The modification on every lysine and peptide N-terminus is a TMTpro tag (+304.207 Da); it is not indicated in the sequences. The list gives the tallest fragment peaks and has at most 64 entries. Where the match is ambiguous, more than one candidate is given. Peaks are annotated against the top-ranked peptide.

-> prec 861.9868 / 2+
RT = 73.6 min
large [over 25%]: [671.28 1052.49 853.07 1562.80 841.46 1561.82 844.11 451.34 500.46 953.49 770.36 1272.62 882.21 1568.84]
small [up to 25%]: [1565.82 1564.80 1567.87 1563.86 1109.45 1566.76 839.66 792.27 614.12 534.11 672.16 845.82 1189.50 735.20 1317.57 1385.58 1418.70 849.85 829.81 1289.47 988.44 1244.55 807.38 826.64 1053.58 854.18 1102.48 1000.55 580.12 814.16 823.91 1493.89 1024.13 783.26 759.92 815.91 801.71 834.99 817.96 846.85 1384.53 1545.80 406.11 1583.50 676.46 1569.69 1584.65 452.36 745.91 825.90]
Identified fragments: y3 671.28 | b7 1052.49 | parent-H2O++ 853.07 | y5 841.46 | y1 451.34 | b6 953.49 | y4 770.36 | b9 1272.62 | b5 882.21 | b8 1109.45 | y2 614.12 | b2 534.11 | y3 13C 672.16 | y8 1189.50 | b4 735.20 | y9 1317.57 | y6 988.44 | a9 1244.55 | b7 13C 1053.58 | y7 1102.48 | b1 406.11 | y1 13C 452.36
Candidate: TQSNFAVGYK
Conf.: 99%
Alternatives: nothing close
Mods: only the fixed ones | Theoretical neutral mass: 1721.9598 Da | Mass error: -0.4 ppm | Explained intensity: 52% | Bond coverage: 9 of 9 | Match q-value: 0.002 | Protein's organism: Homo sapiens | Precursor neutral mass: 1721.959 Da | Specificity: one end was not made by the enzyme | Order taken from the database: none

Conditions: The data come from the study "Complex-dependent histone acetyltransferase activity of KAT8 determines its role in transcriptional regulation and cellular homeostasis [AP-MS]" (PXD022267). The sample was obtained from Homo sapiens. Conditions of this sample: strain: THP-1; material: cells, anti-FLAG immunoprecipitate; treatment: anti-FLAG pull-down; mixed bait: parental, FLAG-KANSL2, FLAG-KANSL3, FLAG-KAT8. The proteins were cleaved with trypsin. Instrument used: Orbitrap Fusion Lumos. Fragmentation used: CID. Expect fragment mass errors of up to 0.5 m/z.